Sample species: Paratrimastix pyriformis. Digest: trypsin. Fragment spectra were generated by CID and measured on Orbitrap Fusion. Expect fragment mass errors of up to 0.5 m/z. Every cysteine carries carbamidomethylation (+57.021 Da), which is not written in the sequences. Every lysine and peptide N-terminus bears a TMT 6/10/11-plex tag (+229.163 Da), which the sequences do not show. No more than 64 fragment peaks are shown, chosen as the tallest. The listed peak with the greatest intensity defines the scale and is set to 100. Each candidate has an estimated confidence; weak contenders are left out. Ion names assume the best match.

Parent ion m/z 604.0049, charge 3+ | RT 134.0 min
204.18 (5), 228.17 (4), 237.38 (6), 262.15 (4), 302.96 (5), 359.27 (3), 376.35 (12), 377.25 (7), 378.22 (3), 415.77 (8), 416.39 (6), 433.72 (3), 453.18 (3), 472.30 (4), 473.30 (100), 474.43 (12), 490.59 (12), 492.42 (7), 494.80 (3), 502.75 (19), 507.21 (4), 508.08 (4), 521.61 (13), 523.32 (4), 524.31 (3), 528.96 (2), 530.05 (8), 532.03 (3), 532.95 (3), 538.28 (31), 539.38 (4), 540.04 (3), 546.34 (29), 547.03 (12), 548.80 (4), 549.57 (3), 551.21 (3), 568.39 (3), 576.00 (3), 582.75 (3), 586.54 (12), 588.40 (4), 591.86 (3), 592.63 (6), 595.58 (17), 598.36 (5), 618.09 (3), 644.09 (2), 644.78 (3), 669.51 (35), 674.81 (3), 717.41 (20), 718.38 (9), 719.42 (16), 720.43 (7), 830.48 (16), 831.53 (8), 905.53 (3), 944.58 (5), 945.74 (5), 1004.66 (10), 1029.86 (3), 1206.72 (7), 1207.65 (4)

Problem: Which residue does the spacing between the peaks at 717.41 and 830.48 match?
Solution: The match is leucine or isoleucine (L/I): gap 113.07, residue mass 113.08.

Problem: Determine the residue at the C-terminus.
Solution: K, that is, lysine.

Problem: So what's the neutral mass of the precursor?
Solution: From (m/z − 1.00728) × 3 we get 1808.993 Da.

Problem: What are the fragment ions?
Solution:
mz,ion
376.35,y(1) +K
473.30,y(2) +P
719.42,y(4) +DM
433.72,y(5)++ +F
490.59,y(6)++ +N
717.41,b(5)
830.48,b(6) +I
415.77,b(6)++
944.58,b(7) +N
546.34,b(8)++ +F
1206.72,b(9) +D
669.51,b(10)++ +M
538.28,y(7)-H2O++
474.43,y(2) iso1
718.38,b(5) iso1
720.43,y(4) iso1
831.53,b(6) iso1
1207.65,b(9) iso1

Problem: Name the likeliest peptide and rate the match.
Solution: GVTMVINFDMPK [0.99]

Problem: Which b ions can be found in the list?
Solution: b5, b6, b7, b8, b9 and b10.

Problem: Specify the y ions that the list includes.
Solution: y1, y2, y4, y5 and y6.

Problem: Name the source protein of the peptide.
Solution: RNA helicase (PAPYR_7785, A0ABQ8UFG0), residues 924 to 935.